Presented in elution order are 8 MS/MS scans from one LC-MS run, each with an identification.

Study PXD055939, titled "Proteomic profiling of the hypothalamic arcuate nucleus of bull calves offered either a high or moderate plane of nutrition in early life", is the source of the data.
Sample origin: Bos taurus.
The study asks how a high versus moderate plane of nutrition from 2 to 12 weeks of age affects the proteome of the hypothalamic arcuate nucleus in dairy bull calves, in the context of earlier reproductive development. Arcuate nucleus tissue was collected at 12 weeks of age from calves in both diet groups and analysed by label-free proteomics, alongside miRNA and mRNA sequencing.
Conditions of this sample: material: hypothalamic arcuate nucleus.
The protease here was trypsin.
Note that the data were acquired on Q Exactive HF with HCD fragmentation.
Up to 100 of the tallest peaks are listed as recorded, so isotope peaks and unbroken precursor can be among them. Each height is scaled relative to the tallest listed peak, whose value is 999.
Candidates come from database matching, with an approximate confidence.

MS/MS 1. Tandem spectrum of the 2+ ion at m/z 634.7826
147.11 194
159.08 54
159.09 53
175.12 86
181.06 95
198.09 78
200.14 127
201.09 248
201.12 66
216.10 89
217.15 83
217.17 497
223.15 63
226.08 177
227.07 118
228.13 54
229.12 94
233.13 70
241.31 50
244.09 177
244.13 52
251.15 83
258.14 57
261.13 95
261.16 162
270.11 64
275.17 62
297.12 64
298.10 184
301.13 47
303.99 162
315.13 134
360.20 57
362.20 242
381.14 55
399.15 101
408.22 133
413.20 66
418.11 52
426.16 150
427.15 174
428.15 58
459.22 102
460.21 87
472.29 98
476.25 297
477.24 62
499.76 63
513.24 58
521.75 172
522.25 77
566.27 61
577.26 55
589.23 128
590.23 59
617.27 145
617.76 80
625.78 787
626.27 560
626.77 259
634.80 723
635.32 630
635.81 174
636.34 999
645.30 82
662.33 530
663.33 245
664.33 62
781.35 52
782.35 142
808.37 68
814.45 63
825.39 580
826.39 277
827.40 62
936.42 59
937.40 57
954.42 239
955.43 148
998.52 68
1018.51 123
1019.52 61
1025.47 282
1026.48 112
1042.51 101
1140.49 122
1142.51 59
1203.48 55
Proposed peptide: QDAEYWNSQK
Conf.: 99%
PTMs: none | Formula: C55H77N15O20
Labelled peaks:
  625.78 prec-H2O^2+
  825.39 y6
  626.27 prec-H2O^2+ M+1
  662.33 y5
  476.25 y4
  1025.47 y8
  826.39 y6 M+1
  626.77 prec-H2O^2+ M+2
  201.09 internal-AE
  663.33 y5 M+1
  362.20 y3
  147.11 y1
  298.10 b3-NH3
  226.08 b2-H2O
  244.09 b2
  427.15 b4-NH3
  426.16 b4-H2O
  315.13 b3
  589.23 b5-H2O
  1140.49 y9
  227.07 b2-NH3
  1026.48 y8 M+1
  459.22 y4-NH3
  216.10 a2
  645.30 y5-NH3
  808.37 y6-NH3
  413.20 y6^2+
  297.12 b3-H2O
  664.33 y5 M+2
  827.40 y6 M+2
  275.17 y2
  936.42 y7-H2O
  590.23 b5-H2O M+1
  513.24 y8^2+
  428.15 b4-NH3 M+1
  937.40 y7-NH3
  258.14 y2-NH3
  159.09 immonium W
  301.13 internal-WN

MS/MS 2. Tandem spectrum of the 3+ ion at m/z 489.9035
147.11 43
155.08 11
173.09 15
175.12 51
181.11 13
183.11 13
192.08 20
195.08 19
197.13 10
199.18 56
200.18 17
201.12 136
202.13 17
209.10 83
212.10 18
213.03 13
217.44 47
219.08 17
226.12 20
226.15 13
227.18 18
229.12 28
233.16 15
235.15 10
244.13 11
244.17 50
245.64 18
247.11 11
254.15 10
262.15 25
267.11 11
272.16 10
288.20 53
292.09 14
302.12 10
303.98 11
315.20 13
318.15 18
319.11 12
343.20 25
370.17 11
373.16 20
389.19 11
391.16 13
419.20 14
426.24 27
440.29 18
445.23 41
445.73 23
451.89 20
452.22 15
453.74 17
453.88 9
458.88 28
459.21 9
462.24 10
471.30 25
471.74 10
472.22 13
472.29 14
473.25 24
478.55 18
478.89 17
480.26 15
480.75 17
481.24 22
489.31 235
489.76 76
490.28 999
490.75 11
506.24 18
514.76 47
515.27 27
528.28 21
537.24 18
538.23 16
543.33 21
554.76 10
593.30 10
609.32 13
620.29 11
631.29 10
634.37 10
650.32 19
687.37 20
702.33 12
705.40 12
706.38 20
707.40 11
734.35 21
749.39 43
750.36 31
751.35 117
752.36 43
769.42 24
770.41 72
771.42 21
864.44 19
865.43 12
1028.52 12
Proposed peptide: NPNNPNAHSDFLK
Conf.: 90%
PTMs: none | Formula: C63H94N20O21
Labelled peaks:
  514.76 y9^2+
  147.11 y1
  515.27 y9^2+ M+1
  451.89 y12^3+
  195.08 b2-NH3
  506.24 y9-NH3^2+
  212.10 b2
  537.24 b5
  452.22 y12^3+ M+1
  609.32 y5
  1028.52 y9
  620.29 y11-NH3^2+

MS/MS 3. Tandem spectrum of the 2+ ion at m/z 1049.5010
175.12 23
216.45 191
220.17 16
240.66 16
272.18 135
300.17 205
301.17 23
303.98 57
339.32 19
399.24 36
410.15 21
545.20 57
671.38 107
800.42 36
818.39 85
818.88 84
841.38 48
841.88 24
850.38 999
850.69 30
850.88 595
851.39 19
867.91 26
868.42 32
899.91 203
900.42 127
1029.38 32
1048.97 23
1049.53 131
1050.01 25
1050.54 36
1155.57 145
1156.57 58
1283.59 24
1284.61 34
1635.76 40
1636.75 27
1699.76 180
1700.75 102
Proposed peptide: WIVPGGGM[+15.9949]EPEEEPGTAAVR
Conf.: 90%
PTMs: oxidation on M8 | Formula: C91H140N24O31S | Organism: Bos taurus
Labelled peaks:
  850.38 y17^2+
  850.88 y17^2+ M+1
  300.17 b2
  899.91 y18^2+
  1699.76 y17
  1155.57 y11
  272.18 a2
  900.42 y18^2+ M+1
  671.38 y7
  1700.75 y17 M+1
  818.39 y17-CH4SO^2+
  818.88 y17-CH4SO^2+ M+1
  1156.57 y11 M+1
  545.20 internal-PGGGM[+15.9949]E
  841.38 y17-H2O^2+
  1635.76 y17-CH4SO
  399.24 b3
  800.42 y8
  1284.61 y12
  1636.75 y17-CH4SO M+1
  841.88 y17-H2O^2+ M+1
  175.12 y1
  301.17 b2 M+1
  851.39 y17^2+ M+2

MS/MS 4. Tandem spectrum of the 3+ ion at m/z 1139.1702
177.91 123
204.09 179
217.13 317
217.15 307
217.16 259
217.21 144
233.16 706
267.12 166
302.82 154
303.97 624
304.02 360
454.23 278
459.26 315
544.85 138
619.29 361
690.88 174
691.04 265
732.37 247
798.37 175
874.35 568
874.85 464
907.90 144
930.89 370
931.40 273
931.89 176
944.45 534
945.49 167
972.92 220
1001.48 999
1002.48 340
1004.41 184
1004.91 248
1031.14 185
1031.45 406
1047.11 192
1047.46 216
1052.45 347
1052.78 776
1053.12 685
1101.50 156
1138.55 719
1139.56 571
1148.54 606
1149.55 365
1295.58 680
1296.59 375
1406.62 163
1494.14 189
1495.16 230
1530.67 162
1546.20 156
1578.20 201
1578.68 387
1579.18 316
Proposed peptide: LFPAGLDQTDM[+15.9949]HGDSEYNIM[+15.9949]FGPDIC[+57.0215]GPGTK
Conf.: 90%
PTMs: oxidation on M11, oxidation on M20 and carbamidomethylation on C26 | Formula: C147H219N37O51S3 | Organism: Bos taurus
Labelled peaks:
  1001.48 y10
  233.16 a2
  1295.58 y12
  1148.54 y11
  944.45 y9
  1296.59 y12 M+1
  1149.55 y11 M+1
  619.29 y6
  1052.45 b19-NH3^2+
  1002.48 y10 M+1
  459.26 y5
  454.23 internal-PAGLD
  1004.91 b18^2+ M+1
  732.37 y7
  1578.20 y29^2+
  1494.14 y27^2+
  1004.41 b18^2+
  907.90 y16^2+

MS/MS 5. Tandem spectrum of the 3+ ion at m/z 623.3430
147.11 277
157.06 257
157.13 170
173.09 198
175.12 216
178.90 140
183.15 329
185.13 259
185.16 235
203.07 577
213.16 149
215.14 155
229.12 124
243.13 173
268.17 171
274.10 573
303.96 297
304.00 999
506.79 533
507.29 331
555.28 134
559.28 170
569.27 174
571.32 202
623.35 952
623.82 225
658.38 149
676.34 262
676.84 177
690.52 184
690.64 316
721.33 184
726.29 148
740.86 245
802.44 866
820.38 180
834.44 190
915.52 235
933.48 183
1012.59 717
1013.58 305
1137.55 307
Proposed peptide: TASADLPTVPLGSAVEAIR
Conf.: 90%
PTMs: none | Formula: C81H138N22O28 | Organism: Bos taurus
Labelled peaks:
  802.44 y8
  1012.59 y10
  506.79 y10^2+
  507.29 y10^2+ M+1
  915.52 y9
  175.12 y1
  173.09 b2
  268.17 internal-PLG
  559.28 b6
  658.38 y6
Probable co-eluting peptide: SDALETLGFLNHYQMK/3 at m/z 622.97, with y1 147.11, b2 203.07, b3 274.10, y4 569.27, y6 820.38, y9 1137.55

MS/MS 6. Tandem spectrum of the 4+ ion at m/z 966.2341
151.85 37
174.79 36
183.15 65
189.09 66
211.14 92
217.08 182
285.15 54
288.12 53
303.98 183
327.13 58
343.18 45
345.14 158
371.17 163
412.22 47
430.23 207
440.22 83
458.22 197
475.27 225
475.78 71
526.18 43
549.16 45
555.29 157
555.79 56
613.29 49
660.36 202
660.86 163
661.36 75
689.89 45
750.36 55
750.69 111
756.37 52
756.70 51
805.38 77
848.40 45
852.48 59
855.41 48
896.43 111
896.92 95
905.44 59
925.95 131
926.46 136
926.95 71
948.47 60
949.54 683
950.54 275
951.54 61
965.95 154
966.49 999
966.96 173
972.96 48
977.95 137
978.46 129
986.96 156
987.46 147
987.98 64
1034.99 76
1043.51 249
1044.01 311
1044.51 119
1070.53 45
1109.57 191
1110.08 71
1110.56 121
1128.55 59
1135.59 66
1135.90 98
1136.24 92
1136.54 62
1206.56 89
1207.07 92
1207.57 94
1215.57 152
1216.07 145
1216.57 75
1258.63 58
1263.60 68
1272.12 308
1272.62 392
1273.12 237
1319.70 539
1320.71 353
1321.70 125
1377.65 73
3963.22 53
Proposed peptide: SEAGLPAEVHIQDHGDGTHTITYIPLC[+57.0215]PGAYTVTIK
Conf.: 90%
PTMs: carbamidomethylation on C27 | Formula: C171H265N45O55S | Organism: Bos taurus
Labelled peaks:
  949.54 y9
  1319.70 y12
  1272.62 b24^2+ M+1
  1320.71 y12 M+1
  1272.12 b24^2+
  950.54 y9 M+1
  1273.12 b24^2+ M+2
  475.27 y9^2+
  430.23 a5
  660.36 y12^2+
  458.22 b5
  1109.57 y10
  217.08 b2
  660.86 y12^2+ M+1
  371.17 internal-PLC[+57.0215]
  345.14 b4
  555.29 b6
  1215.57 b23^2+
  1216.07 b23^2+ M+1
  1321.70 y12 M+2
  1207.57 b23-H2O^2+ M+2
  1207.07 b23-H2O^2+ M+1
  211.14 internal-LP
  1206.56 b23-H2O^2+
  440.22 b5-H2O
  661.36 y12^2+ M+2
  1216.57 b23^2+ M+2
  475.78 y9^2+ M+1
  1263.60 b24-NH3^2+
  189.09 a2
  183.15 internal-LP-CO
  951.54 y9 M+2
  852.48 y8
  327.13 b4-H2O
  288.12 b3
  756.37 b22^3+
  848.40 b24^3+

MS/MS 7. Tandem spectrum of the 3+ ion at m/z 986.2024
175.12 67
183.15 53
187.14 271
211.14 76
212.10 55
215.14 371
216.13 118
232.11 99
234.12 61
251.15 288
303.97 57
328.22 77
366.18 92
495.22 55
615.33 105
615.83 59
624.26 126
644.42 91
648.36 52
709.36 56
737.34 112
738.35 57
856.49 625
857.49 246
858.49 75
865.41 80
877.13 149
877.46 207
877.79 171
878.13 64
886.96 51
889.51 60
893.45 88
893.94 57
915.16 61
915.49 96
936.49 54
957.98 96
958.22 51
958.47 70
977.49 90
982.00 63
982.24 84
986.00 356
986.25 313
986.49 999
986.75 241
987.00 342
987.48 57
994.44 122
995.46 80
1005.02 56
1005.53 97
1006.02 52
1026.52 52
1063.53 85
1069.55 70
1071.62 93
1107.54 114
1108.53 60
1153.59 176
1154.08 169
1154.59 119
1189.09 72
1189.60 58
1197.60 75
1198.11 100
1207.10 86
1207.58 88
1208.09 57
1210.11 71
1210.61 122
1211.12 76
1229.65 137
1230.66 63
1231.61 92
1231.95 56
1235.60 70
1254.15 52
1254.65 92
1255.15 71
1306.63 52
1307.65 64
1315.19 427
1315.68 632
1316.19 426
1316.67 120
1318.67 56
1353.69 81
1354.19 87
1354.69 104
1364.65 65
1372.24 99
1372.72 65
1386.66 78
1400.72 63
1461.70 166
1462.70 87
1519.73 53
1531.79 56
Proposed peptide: TIIPLISQC[+57.0215]TPKVEFPQDQLTTLTGR
Conf.: 90%
PTMs: carbamidomethylation on C9 | Formula: C131H218N34O41S | Organism: Bos taurus
Labelled peaks:
  1315.68 y23^2+ M+1
  1315.19 y23^2+
  1316.19 y23^2+ M+2
  215.14 b2
  187.14 a2
  1153.59 y20^2+
  1154.08 y20^2+ M+1
  1229.65 y11
  1210.61 y21^2+ M+1
  1154.59 y20^2+ M+2
  615.33 y11^2+
  328.22 b3
  1211.12 y21^2+ M+2
  1210.11 y21^2+
  175.12 y1
  1230.66 y11 M+1
  889.51 y8
  615.83 y11^2+ M+1
  648.36 y6
Probable co-eluting peptide: LHDEEIQELQAQIQEQHVQIDMDVSKPDLTAALR/4 at m/z 986.00, with b2 251.15, b3 366.18, b4 495.22, b5 624.26, b6 737.34, y8 856.49, b8 994.44, y10 1071.62, b11 1306.63

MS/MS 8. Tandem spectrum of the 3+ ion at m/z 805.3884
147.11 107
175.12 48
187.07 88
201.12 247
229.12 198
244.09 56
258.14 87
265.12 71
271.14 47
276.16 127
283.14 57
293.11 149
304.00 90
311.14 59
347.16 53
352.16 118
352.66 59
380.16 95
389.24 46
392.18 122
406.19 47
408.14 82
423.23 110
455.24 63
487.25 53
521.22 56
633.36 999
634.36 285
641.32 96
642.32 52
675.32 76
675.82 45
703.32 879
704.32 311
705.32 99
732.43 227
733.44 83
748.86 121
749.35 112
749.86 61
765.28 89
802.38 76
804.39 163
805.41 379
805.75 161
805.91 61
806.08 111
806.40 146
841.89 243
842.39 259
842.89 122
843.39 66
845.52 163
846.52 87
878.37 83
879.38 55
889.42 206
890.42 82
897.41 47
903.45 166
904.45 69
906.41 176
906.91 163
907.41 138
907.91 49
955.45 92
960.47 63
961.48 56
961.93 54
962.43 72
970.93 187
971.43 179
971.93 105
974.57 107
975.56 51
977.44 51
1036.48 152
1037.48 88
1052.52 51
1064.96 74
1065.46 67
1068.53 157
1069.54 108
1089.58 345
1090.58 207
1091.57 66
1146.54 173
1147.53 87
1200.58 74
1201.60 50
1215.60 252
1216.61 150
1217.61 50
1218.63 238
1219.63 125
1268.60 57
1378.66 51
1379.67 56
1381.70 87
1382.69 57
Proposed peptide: TLHPVYDELFYFSVPAEAC[+57.0215]R
Conf.: 99%
PTMs: carbamidomethylation on C19 | Formula: C112H160N26O32S | Organism: Bos taurus
Labelled peaks:
  703.32 y6
  704.32 y6 M+1
  1215.60 b10
  889.42 y8
  1068.53 b9
  1036.48 y9
  1216.61 b10 M+1
  352.16 y6^2+
  705.32 y6 M+2
  955.45 b8
  1037.48 y9 M+1
  408.14 internal-YDE
  890.42 y8 M+1
  802.38 y7
  352.66 y6^2+ M+1
  1379.67 b11 M+1
  521.22 internal-YDEL
  1378.66 b11
  1217.61 b10 M+2
  175.12 y1
  406.19 y3
Probable co-eluting peptide: AFVHWYVGEGMEEGEFSEAREDMAALEK/4 at m/z 805.11, with y1 147.11, y2 276.16, y3 389.24, b4 455.24, b5 641.32, b6 804.39, b7 903.45, b8 960.47, b10 1146.54